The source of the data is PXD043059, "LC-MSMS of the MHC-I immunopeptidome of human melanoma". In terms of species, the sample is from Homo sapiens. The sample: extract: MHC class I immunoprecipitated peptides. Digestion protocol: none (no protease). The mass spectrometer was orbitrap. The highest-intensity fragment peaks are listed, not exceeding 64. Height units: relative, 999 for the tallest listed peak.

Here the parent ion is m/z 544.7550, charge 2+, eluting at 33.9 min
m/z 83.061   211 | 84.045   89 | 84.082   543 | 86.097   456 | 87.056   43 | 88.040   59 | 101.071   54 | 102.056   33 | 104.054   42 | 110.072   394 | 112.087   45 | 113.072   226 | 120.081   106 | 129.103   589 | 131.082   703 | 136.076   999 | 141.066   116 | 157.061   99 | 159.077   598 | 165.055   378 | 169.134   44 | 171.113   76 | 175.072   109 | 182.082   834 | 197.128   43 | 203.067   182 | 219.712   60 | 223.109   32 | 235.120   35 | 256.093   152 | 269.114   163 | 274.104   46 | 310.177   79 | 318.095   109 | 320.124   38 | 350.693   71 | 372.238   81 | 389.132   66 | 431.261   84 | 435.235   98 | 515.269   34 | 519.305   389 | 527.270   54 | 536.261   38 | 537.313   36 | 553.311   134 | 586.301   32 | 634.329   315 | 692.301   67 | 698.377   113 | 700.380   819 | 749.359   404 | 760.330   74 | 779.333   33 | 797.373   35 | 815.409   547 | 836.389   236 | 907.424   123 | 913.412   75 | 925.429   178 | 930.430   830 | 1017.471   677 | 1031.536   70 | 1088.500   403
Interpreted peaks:
* 182.082 = y1
* 310.177 = y2
* 553.311 = y4
* 700.380 = y5
* 350.693 = y5++
* 815.409 = y6
* 930.430 = y7
* 1017.471 = y8
* 159.077 = b2
* 274.104 = b3
* 389.132 = b4
* 692.301 = b6
* 779.333 = b7
* 907.424 = b8
* 913.412 = y7-NH3
* 141.066 = b2-H2O
* 256.093 = b3-H2O
* 131.082 = a2
* 1088.500 = precursor
* 175.072 = SD-CO internal
* 203.067 = SD internal
* 318.095 = SDD internal
* 372.238 = RSK internal
* 519.305 = FRSK internal
* 84.082 = Imm-K-NH3
* 88.040 = Imm-D
* 112.087 = Imm-R-NH3
* 120.081 = Imm-F
* 136.076 = Imm-Y
Peptide: ASDDFRSKY
How sure: almost certain
Chemical formula: C47H69N13O17
Intensity explained: 65%
Bond coverage: 8 of 8
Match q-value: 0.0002
Taxon: Homo sapiens
Observed mass: 1087.495 Da
Order taken from the database: none